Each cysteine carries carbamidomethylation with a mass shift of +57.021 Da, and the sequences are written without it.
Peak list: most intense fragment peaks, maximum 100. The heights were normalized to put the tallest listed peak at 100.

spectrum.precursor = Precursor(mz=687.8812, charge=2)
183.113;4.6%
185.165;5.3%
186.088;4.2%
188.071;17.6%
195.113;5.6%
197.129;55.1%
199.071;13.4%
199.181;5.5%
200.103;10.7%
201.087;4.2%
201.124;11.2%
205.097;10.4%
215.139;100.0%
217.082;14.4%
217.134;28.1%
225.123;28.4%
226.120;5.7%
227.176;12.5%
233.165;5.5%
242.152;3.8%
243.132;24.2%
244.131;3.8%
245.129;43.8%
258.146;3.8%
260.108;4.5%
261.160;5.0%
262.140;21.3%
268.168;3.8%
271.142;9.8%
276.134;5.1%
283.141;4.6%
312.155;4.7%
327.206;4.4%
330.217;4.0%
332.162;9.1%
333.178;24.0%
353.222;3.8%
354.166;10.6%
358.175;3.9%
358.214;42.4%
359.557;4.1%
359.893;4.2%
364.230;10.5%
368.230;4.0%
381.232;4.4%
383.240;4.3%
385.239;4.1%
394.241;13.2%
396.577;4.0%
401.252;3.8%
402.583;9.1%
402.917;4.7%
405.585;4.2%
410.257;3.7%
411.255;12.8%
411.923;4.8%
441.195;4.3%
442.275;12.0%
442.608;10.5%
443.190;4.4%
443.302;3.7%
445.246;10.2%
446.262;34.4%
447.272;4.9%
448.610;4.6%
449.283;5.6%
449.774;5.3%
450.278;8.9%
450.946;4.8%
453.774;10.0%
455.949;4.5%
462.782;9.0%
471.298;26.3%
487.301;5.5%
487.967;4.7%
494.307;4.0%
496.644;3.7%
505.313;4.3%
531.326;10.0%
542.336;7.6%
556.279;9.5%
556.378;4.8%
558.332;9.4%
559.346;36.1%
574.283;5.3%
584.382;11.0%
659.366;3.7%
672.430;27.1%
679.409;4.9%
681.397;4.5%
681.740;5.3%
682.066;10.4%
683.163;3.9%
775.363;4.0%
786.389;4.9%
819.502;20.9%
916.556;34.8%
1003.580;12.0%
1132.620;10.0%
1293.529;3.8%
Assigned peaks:
262.140 y2 +DK
333.178 y3 +A
446.262 y4 +L
559.346 y5 +L
672.430 y6 +I
819.502 y7 +F
410.257 y7^2
916.556 y8 +P
1003.580 y9 +S
1132.620 y10 +E
243.132 b2 +EL
244.131 y2-H2O
401.252 y7-H2O^2
449.774 y8-H2O^2
225.123 b2-H2O
354.166 b3-H2O
441.195 b4-H2O
215.139 a2
332.162 int(SPF)
358.214 int(PFI)
445.246 int(SPFI)
471.298 int(PFIL)
584.382 int(PFILL)
Proposed peptides:
* ELESPFILLADK | 0.99
Formula: C64H103N13O20; Mass error: +2.6 ppm; Intensity explained: 45%; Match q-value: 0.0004; Residues the ladder does not order: E1-L2, D11-K12

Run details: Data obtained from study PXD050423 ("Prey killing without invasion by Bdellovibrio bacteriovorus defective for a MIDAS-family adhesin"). Sample details: organism: Escherichia coli prey with Bdellovibrio bacteriovorus predator; strain: B. bacteriovorus HD100 Δbd0875 on E. coli S17-1; material: empty bdelloplasts enriched by Percoll gradient; genotype: predator deletion of bd0875 (MIDAS adhesin). Proteins were digested with trypsin. Fragment spectra were generated by HCD and measured on Q Exactive.